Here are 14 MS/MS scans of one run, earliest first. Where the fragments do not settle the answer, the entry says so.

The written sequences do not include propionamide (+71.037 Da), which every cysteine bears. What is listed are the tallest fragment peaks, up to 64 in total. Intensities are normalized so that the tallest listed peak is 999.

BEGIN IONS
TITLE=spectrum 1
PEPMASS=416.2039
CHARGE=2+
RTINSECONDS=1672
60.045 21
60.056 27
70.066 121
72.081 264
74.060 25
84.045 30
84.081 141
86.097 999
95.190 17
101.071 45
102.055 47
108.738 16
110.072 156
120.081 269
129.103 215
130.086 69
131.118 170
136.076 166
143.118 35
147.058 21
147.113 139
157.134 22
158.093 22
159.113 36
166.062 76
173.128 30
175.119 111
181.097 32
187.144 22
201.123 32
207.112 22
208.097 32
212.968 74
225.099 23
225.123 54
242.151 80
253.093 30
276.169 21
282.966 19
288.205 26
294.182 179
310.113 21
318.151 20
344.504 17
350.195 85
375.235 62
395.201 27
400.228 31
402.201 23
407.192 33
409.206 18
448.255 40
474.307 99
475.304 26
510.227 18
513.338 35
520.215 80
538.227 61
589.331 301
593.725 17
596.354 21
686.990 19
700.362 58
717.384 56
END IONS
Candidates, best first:
1) (fo)-HSGIDFK (90%)
Protein match: Scaffold protein ILK (ILK, Q3SWY2)
Taxon: Bos taurus
Residues whose order the peaks leave open: none
Fragment matches: 60.05 imm S | 84.08 imm K-NH3 | 86.10 imm L/I | 110.07 imm H | 120.08 imm F | 129.10 y1-H2O | 130.09 y1-NH3 | 147.11 y1 | 166.06 b1 | 225.10 a2 | 253.09 b2 | 276.17 y2-H2O | 294.18 y2 | 310.11 b3 | 409.21 y3 | 520.22 b5-H2O | 538.23 b5

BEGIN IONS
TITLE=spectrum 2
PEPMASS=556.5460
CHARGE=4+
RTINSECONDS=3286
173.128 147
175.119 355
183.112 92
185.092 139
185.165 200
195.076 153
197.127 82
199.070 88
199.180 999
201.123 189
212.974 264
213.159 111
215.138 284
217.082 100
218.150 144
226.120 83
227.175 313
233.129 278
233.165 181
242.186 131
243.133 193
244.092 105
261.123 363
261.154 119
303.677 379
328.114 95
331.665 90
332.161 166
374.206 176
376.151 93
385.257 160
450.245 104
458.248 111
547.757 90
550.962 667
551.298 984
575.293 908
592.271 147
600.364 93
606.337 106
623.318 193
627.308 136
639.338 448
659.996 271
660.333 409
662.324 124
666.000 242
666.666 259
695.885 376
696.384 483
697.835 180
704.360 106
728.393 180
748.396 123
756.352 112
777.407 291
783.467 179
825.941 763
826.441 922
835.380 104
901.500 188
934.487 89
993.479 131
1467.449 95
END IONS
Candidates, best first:
1) LLETDPYLKPYAPDFQRR at M+1 (90%)
Residues whose order the peaks leave open: E3-D5, P10-D14, F15-R17
Fragment matches: 175.12 y1 | 199.18 a2 | 227.18 b2 | 303.68 y4 2+ | 332.16 internal PYA | 374.21 internal PYL | 376.15 internal DPY | 550.96 y13 3+ | 551.30 y13 3+ M+1 | 575.29 y9 2+ | 639.34 y10 2+ | 666.00 y16 3+ | 695.89 y11 2+ | 696.38 y11 2+ M+1 | 777.41 y12 2+ | 825.94 y13 2+ | 826.44 y13 2+ M+1

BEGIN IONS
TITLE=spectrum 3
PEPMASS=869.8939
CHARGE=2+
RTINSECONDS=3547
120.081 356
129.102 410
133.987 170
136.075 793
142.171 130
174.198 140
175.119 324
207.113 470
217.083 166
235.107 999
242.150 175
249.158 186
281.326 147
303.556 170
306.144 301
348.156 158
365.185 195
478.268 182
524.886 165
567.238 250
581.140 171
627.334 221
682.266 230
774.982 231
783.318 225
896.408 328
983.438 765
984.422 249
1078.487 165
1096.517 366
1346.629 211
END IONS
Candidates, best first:
1) YAASSYLSLTDSDW(diox)K (90%)
Residues whose order the peaks leave open: Y1-A2, S5-Y6, S12-D13, W14-K15
Fragment matches: 129.10 y1-H2O | 136.08 imm Y | 207.11 a2 | 217.08 internal TD | 235.11 b2 | 306.14 b3 | 348.16 y2-NH3 | 365.19 y2 | 567.24 y4 | 682.27 y5 | 783.32 y6 | 896.41 y7 | 983.44 y8 | 1078.49 y9-H2O | 1096.52 y9 | 1346.63 y11

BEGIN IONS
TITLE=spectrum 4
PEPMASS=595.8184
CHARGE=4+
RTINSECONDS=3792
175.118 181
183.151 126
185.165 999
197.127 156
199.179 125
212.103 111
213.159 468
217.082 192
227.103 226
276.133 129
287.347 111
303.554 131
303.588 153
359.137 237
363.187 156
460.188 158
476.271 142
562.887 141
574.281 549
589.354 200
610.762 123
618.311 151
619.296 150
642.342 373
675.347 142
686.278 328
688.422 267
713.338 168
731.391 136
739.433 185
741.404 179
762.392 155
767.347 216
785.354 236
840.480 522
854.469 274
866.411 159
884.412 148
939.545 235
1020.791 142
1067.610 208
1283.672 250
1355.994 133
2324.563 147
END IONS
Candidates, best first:
1) LVPNM(ox)TPEVVSEQVTSYLTKK at M+1 (85%)
2) something else (15%)
Protein match: Cytosolic non-specific dipeptidase (CNDP2, Q3ZC84)
Taxon: Bos taurus
Residues whose order the peaks leave open: L1-V2, P3-T6, P7-E8, S11-E12, S16-K21
Fragment matches: 185.17 a2 | 213.16 b2 | 359.14 internal PNM(ox) | 460.19 internal PNM(ox)T | 642.34 y11 2+ | 686.28 internal PNM(ox)TPE | 739.43 y6 | 741.40 y13 2+ | 840.48 y7 | 854.47 y15 2+ | 939.55 y8 | 1067.61 y9 | 1283.67 y11

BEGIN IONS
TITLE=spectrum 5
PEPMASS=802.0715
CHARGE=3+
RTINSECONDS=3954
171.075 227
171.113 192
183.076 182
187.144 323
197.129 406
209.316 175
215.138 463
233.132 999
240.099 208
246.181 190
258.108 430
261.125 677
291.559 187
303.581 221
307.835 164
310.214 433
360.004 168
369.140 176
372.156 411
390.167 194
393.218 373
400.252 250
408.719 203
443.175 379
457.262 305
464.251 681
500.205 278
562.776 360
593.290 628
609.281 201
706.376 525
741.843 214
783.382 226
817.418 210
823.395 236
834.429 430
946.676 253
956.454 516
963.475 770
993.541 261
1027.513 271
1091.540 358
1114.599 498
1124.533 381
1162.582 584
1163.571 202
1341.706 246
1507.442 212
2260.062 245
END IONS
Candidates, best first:
1) ITLEGPTEDVSVAQEQIEAM(ox)VK at M+1 (99%)
Protein match: Vigilin (HDLBP, A0A3Q1NND0)
Taxon: Bos taurus
Residues whose order the peaks leave open: I1-T2, L3-E4, G5-D9, V10-V12, V21-K22
Fragment matches: 171.11 internal VA | 187.14 a2 | 197.13 b2-H2O | 215.14 b2 | 246.18 y2 | 258.11 internal QE | 310.21 b3-H2O | 393.22 y3 | 400.25 y4-CH4SO | 408.72 y7-H2O 2+ | 443.18 internal PTED | 457.26 b4 | 464.25 y4 | 593.29 y5 | 706.38 y6 | 817.42 y7-NH3 | 834.43 y7 | 956.45 b9 | 963.48 y8 | 1091.54 y9 | 1124.53 b11-H2O | 1162.58 y10

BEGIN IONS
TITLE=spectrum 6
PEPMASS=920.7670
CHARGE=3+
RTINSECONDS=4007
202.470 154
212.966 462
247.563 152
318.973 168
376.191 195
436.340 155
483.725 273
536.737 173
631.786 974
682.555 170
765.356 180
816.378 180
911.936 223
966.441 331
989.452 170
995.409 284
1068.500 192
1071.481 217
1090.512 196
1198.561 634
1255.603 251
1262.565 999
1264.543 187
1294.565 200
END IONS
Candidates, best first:
1) VLDPNTQECLALEPGLDDIM(ox)ENSR at M+1 (90%)
Protein match: Angiotensin-converting enzyme 2 (ACE2, Q58DD0)
Taxon: Bos taurus
Residues whose order the peaks leave open: V1-C9, L10-A11, L12-E13, P14-L16, I19-E21, N22-R24
Fragment matches: 376.19 y3 | 631.79 y11 2+ | 765.36 y6 | 995.41 y8 | 1071.48 b9 | 1255.60 b11 | 1262.57 y11

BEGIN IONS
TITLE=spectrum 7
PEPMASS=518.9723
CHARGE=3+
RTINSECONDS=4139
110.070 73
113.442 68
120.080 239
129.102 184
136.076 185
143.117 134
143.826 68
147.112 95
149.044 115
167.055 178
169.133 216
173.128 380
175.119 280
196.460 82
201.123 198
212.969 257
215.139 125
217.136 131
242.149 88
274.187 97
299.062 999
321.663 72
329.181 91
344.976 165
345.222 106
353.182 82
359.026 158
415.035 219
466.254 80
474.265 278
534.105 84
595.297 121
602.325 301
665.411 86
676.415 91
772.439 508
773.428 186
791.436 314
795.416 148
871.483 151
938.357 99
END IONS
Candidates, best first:
1) SLQALGLVGLQEAVR at M+1 (99%)
Protein match: ER membrane protein complex subunit 1 (EMC1, A0A3Q1M901)
Taxon: Bos taurus
Residues whose order the peaks leave open: S1-L2, A4-L10
Fragment matches: 173.13 a2 | 175.12 y1 | 201.12 b2 | 242.15 internal ALG | 274.19 y2 | 329.18 b3 | 345.22 y3 | 474.27 y4 | 602.33 y5

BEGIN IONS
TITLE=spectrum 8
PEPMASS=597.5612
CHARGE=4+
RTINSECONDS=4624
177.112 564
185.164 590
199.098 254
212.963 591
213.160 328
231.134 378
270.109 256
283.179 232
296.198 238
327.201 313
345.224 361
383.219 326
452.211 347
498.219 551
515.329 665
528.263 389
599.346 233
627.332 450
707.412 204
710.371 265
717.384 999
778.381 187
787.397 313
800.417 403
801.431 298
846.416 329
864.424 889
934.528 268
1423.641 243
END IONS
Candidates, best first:
1) LVEEGVVSPGDLDLVM(ox)SDGLGLR at M+1 (90%)
Protein match: Lambda-crystallin homolog (CRYL1, Q8SPX7)
Taxon: Bos taurus
Residues whose order the peaks leave open: L1-V2, E3-G5, V7-S8, P9-V15, S17-D18, G19-L20, G21-R23
Fragment matches: 185.16 a2 | 213.16 b2 | 270.11 internal PGD | 345.22 y3 | 498.22 internal PGDLD | 515.33 y5 | 528.26 b5 | 627.33 b6 | 717.38 y7 | 787.40 y15 2+ | 846.42 y8-H2O | 864.42 y8

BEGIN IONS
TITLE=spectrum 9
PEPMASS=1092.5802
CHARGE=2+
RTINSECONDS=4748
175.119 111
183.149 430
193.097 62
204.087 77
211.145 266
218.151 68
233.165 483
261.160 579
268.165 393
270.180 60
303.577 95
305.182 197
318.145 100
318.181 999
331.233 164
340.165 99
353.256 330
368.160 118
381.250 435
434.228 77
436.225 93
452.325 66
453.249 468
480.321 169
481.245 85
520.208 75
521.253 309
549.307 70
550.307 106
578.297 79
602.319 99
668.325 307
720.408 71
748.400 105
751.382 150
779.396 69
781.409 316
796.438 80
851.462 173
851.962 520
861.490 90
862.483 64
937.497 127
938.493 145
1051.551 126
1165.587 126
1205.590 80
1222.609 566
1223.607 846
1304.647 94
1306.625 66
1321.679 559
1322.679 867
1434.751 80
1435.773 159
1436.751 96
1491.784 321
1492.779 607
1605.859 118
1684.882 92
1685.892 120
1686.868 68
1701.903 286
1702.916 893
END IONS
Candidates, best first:
1) IFGYPIGIVGNNGVLFSESAK at M+2 (99%)
Protein match: Methylcrotonoyl-CoA carboxylase beta chain, mitochondrial (MCCC2, E1BPP6)
Taxon: Bos taurus
Residues whose order the peaks leave open: I1-F2, G13-V14, A20-K21
Fragment matches: 183.15 internal PI-CO | 211.15 internal PI | 218.15 y2 | 233.17 a2 | 261.16 b2 | 268.17 internal PIG | 270.18 internal GIV | 305.18 y3 | 318.15 internal GYP | 318.18 b3 | 368.16 internal FGY | 381.25 internal PIGI | 434.23 y4 | 453.25 a4 | 480.32 internal PIGIV | 481.25 b4 | 521.25 y5 | 550.31 a5 | 578.30 b5 | 668.33 y6 | 720.41 a7 | 748.40 b7 | 781.41 y7 | 851.46 y17 2+ | 851.96 y17 2+ M+1 | 861.49 b8 | 937.50 y9 | 938.49 y9 M+1 | 1051.55 y10 | 1165.59 y11 | 1205.59 y12-NH3 | 1222.61 y12 | 1223.61 y12 M+1 | 1304.65 y13-NH3 | 1321.68 y13 | 1322.68 y13 M+1 | 1434.75 y14 | 1491.78 y15 | 1492.78 y15 M+1 | 1684.88 y17-NH3 | 1685.89 y17-NH3 M+1 | 1701.90 y17 | 1702.92 y17 M+1

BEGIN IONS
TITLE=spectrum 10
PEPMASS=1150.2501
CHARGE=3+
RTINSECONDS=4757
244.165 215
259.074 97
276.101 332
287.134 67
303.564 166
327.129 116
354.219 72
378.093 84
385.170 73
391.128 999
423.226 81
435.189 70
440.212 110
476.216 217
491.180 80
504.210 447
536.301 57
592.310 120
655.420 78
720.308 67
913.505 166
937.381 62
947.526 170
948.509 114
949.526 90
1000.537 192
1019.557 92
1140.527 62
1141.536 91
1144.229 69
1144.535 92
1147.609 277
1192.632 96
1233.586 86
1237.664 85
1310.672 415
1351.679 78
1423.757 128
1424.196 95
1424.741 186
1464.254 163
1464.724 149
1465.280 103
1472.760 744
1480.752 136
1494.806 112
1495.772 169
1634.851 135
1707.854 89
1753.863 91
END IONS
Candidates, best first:
1) M(ox)QDLPPIDLSLVNKDEEAIYFSGNSLGLQPK at M+1 (90%)
Protein match: Kynureninase (KYNU, A0A3Q1MGN6)
Taxon: Bos taurus
Residues whose order the peaks leave open: M1-Q2, P5-E17, G23-S25, L26-Q29, P30-K31
Fragment matches: 244.17 y2 | 259.07 b2-NH3 | 276.10 b2 | 327.13 b3-CH4SO | 391.13 b3 | 423.23 internal DLPP | 440.21 b4-CH4SO | 476.22 a4 | 504.21 b4 | 655.42 y6 | 913.51 y9 | 1000.54 y10 | 1144.23 precursor-NH3 3+ | 1147.61 y11 | 1310.67 y12 | 1423.76 y13 | 1464.25 y27-NH3 2+ | 1472.76 y27 2+ | 1494.81 y14

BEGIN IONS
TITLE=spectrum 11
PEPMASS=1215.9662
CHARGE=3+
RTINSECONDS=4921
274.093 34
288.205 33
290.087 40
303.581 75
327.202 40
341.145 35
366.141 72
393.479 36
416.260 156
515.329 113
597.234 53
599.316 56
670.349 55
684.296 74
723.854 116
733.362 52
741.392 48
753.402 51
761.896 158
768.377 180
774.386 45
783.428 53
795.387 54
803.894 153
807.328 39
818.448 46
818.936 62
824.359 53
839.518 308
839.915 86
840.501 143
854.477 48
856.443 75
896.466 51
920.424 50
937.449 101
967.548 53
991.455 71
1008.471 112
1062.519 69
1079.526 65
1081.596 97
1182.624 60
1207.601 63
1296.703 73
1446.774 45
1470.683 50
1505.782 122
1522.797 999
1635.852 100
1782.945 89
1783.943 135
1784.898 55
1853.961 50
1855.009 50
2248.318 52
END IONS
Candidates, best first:
1) M(ox)SQYANLLAAQGSIAAALAFLPENTNQPNIVQLR at M+2 (90%)
Protein match: Protein transport protein Sec31A (SEC31A, A0AAA9SZZ0)
Taxon: Bos taurus
Residues whose order the peaks leave open: M1-A5, N6-L7, G12-L18, P22-E23, N24-T25, N26-Q27, P28-I30, L33-R34
Fragment matches: 288.21 y2 | 327.20 internal NIV | 341.15 internal PEN | 416.26 y3 | 515.33 y4 | 597.23 b5 | 684.30 internal PENTNQ | 753.40 y13-NH3 2+ | 761.90 y13 2+ | 807.33 b7-NH3 | 818.45 y14 2+ | 824.36 b7 | 839.52 y7 | 920.42 b8-NH3 | 937.45 b8 | 991.46 b9-NH3 | 1008.47 b9 | 1079.53 b10 | 1081.60 y9 | 1207.60 b11 | 1296.70 y11 | 1505.78 y13-NH3 | 1522.80 y13 | 1635.85 y14 | 1782.95 y15 | 1783.94 y15 M+1 | 1853.96 y16

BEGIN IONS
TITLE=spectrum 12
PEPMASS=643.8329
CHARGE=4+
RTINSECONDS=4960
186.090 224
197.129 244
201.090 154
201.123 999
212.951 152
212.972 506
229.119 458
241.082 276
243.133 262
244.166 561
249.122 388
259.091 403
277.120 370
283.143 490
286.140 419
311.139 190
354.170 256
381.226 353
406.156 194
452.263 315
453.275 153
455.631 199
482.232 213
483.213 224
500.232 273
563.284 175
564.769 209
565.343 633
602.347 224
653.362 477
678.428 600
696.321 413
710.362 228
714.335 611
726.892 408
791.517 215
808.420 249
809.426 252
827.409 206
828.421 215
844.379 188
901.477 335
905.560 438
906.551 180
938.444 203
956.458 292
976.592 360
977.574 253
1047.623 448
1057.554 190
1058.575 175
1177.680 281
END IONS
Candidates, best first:
1) QLEEVDLEYFEEAANLLLAHPK at M+1 (99%)
Protein match: Bile acid-CoA:amino acid N-acyltransferase (LOC530653, F1MBX4)
Taxon: Bos taurus
Residues whose order the peaks leave open: Q1-E4, V5-D6, P21-K22
Fragment matches: 201.12 internal EV-CO | 229.12 internal EV | 241.08 internal EE-H2O | 243.13 internal LE | 244.17 y2 | 249.12 internal FE-CO | 259.09 internal EE | 277.12 internal FE | 283.14 internal YF-CO | 311.14 internal YF | 354.17 b3-NH3 | 381.23 y3 | 452.26 y4 | 453.28 y8 2+ | 482.23 b4-H2O | 483.21 b4-NH3 | 500.23 b4 | 565.34 y5 | 653.36 y12 2+ | 678.43 y6 | 696.32 b6-H2O | 714.34 b6 | 726.89 y13 2+ | 791.52 y7 | 808.42 y14 2+ | 827.41 b7 | 905.56 y8 | 938.44 b8-H2O | 956.46 b8 | 976.59 y9 | 1047.62 y10

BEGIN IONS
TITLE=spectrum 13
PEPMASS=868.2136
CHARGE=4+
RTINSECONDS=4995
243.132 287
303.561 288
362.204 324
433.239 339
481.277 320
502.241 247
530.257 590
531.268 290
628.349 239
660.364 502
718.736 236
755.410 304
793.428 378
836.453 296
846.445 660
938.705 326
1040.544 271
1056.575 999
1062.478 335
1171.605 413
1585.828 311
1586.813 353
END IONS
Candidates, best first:
1) GNPVLQLNPAVTGVFGGPYPFGIDPIWNIATNK at M+3 (90%)
Protein match: V-type proton ATPase 116 kDa subunit a 1 (ATP6V0A1, Q29466)
Taxon: Bos taurus
Residues whose order the peaks leave open: G1-L5, Q6-N8, P9-Y19, P20-I23, P25-I26, N28-I29, T31-K33
Fragment matches: 362.20 y3 | 433.24 y4 | 481.28 b5 | 530.26 internal PFGID | 660.36 y6 | 793.43 y14 2+ | 836.45 b8 | 846.45 y7 | 1056.58 y9 | 1171.61 y10 | 1585.83 y14

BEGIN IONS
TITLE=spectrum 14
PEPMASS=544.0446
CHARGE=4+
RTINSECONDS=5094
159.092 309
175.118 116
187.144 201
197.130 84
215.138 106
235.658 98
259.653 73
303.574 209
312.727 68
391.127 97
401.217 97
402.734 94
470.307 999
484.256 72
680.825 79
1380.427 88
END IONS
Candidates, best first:
1) TLWTVLDAIDQM(ox)WLPVVR at M+1 (50%)
2) TLWTVLDAIDQMW(ox)LPVVR at M+1 (10%)
3) something else (40%)
Same sequence; the site is what is uncertain.
Fragment matches (best match): 159.09 imm W | 175.12 y1 | 187.14 a2 | 197.13 b2-H2O | 215.14 b2 | 235.66 y4 2+ | 391.13 internal DQM(ox) | 401.22 b3 | 470.31 y4 | 484.26 b4-H2O

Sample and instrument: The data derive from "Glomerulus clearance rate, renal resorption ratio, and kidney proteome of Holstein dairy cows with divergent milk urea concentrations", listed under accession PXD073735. Biological source: Bos taurus. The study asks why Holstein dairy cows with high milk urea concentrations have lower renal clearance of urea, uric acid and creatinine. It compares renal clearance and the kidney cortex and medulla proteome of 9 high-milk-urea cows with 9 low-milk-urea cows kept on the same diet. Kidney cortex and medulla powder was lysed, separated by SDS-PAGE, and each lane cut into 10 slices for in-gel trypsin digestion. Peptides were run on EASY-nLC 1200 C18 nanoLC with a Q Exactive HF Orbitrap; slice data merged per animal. Sample conditions: strain: German Holstein; material: kidney cortex and medulla; medium: total mixed ration, 15% crude protein. Digestion protease: trypsin. Spectra were acquired on Q Exactive HF.